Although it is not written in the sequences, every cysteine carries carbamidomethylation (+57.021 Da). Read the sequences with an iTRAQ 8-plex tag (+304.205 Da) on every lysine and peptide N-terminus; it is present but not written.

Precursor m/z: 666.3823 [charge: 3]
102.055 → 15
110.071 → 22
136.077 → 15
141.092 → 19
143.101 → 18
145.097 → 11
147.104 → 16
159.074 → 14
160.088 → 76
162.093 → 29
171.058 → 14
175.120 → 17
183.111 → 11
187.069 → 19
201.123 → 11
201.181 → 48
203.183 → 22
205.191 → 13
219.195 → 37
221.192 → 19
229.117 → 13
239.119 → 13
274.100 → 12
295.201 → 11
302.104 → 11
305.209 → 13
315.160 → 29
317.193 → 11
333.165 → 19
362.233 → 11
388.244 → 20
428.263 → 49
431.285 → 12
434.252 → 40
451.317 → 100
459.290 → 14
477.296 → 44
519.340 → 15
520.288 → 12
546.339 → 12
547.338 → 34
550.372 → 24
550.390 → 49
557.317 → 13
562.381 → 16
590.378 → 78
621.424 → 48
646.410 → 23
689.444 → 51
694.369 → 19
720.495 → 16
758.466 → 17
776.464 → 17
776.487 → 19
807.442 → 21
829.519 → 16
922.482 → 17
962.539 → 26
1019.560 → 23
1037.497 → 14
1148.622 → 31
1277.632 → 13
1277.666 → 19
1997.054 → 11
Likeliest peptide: TALVSADGEEVAVK (99%)
Modifications: only the fixed ones
Elemental formula: C73[13C]14H149N21[15N]2O29
Error: -2.6 ppm
Share of listed intensity explained: 38%
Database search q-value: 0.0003
Source protein: Lamin-B2 (Lmnb2, P21619)
Location: 538-551
Neutral mass: 1996.125 Da
Order taken from the database: T1-A2, A6-D7
Fragment annotation: E immonium = 102.06, y1 = 451.32, b2-18 = 459.29, b2 = 477.30, y2 = 550.39, a3 = 562.38, b3 = 590.38, y3 = 621.42, b4 = 689.44, y4 = 720.50, b5-18 = 758.47, b5 = 776.49, b6-18 = 829.52, b7 = 962.54, b8 = 1019.56, b9 = 1148.62, b10 = 1277.67

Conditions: Origin (species): Mus musculus. Experimental condition: material: cultured fibroblast cells; time: 24 h treatment; medium: DMEM with 10% fetal bovine serum; mixed in run: normal NIH-3T3 and Ras-transformed NIH-3T3 cells treated with vehicle (DMSO), geldanamycin, PU-H71 or pochoxime A. Cleaved with trypsin. Spectra from TripleTOF 5600.